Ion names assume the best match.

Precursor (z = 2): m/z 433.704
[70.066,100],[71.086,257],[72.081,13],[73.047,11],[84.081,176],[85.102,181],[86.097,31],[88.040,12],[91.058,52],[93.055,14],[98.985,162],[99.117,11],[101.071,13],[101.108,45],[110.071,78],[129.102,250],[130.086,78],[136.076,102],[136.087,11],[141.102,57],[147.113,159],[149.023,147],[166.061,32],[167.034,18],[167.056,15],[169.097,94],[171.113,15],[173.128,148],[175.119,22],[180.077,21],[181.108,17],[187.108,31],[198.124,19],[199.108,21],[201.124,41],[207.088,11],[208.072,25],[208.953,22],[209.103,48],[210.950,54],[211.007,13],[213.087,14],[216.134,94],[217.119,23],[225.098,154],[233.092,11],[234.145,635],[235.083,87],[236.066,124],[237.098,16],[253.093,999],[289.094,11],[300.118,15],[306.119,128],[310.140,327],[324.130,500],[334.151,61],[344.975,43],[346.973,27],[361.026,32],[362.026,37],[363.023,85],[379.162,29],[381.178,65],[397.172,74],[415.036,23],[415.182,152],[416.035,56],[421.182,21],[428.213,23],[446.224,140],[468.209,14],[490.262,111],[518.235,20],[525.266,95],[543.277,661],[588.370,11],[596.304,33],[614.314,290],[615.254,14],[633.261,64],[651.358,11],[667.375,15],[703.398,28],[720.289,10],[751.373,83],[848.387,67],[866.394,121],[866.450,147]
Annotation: {"147.113": "y1+", "234.145": "y2+", "446.224": "y4+", "543.277": "y5+", "614.314": "y6+", "751.373": "y7+", "253.093": "b2+", "324.130": "b3+", "421.182": "b4+", "518.235": "b5+", "633.261": "b6+", "720.289": "b7+", "129.102": "y1-H2O+", "130.086": "y1-NH3+", "216.134": "y2-H2O+", "217.119": "y2-NH3+", "428.213": "y4-H2O+", "525.266": "y5-H2O+", "596.304": "y6-H2O+", "235.083": "b2-H2O+", "306.119": "b3-H2O+", "615.254": "b6-H2O+", "88.040": "a1+", "225.098": "a2+", "866.394": "precursor+", "141.102": "internal AP-CO", "169.097": "internal AP", "181.108": "internal HA-CO", "209.103": "internal HA", "213.087": "internal PD", "300.118": "internal PDS", "310.140": "internal PPD", "381.178": "internal APPD", "397.172": "internal PPDS", "70.066": "imm P", "84.081": "imm K-NH3", "101.108": "imm K", "110.071": "imm H"}
Leading candidate: DHAPPDSK (very strong, 99%)
Bonds covered: 7 of 7
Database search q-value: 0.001
Protein match: Putative heme-copper oxidase subunit II (coxB, A0A060HPG5)
Residues: 33-40
Organism: Nitrososphaera viennensis
Specificity: one end was not made by the enzyme
Stretches of unproven order: none

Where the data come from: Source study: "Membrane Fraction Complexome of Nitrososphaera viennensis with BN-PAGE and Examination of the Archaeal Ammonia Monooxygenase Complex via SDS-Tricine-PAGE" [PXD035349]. organism=Nitrososphaera viennensis EN76. Conditions of this sample: strain: EN76; material: membrane fraction; medium: freshwater medium with ammonium chloride and pyruvate; setting: continuous bioreactor culture; extract: n-dodecyl-beta-D-maltoside solubilised membrane proteins, gel bands. Digested with trypsin. Instrument used: Q Exactive HF. Fragments with a clear isotope pattern were recalculated as singly charged ions.